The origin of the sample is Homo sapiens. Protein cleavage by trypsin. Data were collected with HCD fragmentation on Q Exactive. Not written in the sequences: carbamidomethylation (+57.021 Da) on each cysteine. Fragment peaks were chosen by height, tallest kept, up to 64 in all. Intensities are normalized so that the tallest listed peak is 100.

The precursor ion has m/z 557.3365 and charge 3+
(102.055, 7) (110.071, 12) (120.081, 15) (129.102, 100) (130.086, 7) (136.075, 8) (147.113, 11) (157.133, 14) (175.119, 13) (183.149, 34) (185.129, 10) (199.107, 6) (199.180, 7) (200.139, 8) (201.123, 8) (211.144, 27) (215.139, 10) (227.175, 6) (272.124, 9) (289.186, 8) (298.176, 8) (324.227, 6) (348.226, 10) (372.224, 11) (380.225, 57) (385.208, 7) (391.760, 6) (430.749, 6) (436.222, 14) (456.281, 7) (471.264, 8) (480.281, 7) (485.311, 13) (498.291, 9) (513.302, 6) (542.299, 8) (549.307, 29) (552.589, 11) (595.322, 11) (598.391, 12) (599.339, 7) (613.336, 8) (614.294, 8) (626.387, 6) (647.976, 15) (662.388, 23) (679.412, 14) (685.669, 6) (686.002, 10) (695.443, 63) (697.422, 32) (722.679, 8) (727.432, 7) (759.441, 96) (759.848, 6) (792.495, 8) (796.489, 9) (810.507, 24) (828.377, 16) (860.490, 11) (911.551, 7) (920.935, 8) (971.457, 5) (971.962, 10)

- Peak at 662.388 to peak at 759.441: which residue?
  The gap comes to 97.053. The residue that fits is proline (P), residue mass 97.053.

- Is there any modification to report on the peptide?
  Reportable modification: yes; oxidation on M13.

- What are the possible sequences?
  * LAKPLSSLTPLIM[+15.9949]AAK | very strong

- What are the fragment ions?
  y1-H2O (129.102), y7 (759.441), y7-CH4SO (695.443), y7^2+ (380.225), b7 (697.422), y5 (549.307), b8 (810.507), y6 (662.388), b7-H2O (679.412), y4 (436.222), a2 (157.133), y5-CH4SO (485.311), y6-CH4SO (598.391), y8 (860.490), y4-CH4SO (372.224), y1 (147.113), y7-CH4SO^2+ (348.226), b2 (185.129), y8-CH4SO (796.489), int(PLSSL) (498.291), int(PLIM[+15.9949]A) (542.299), int(PLIM[+15.9949]) (471.264), int(PLIM[+15.9949]AA) (613.336), y2-H2O (200.139), int(PLS) (298.176), b8-H2O (792.495), y3 (289.186), y2-NH3 (201.123), y1-NH3 (130.086), int(PLSSLT) (599.339), b9^2+ (456.281), b9 (911.551), int(PLSS) (385.208), y8^2+ (430.749), int(PLI) (324.227)

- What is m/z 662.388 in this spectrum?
  The ion y6 gives the peak at m/z 662.388; it corresponds to the last 6 residues (LIMAAK), charge 1+.

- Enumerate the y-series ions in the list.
  y1, y3, y4, y5, y6, y7 and y8.

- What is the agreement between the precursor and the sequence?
  Referenced to the computed m/z of 557.3355, the error is +1.7 ppm.

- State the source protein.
  Serine/threonine-protein kinase PAK 2 (PAK2, Q13177), residues 502 to 517.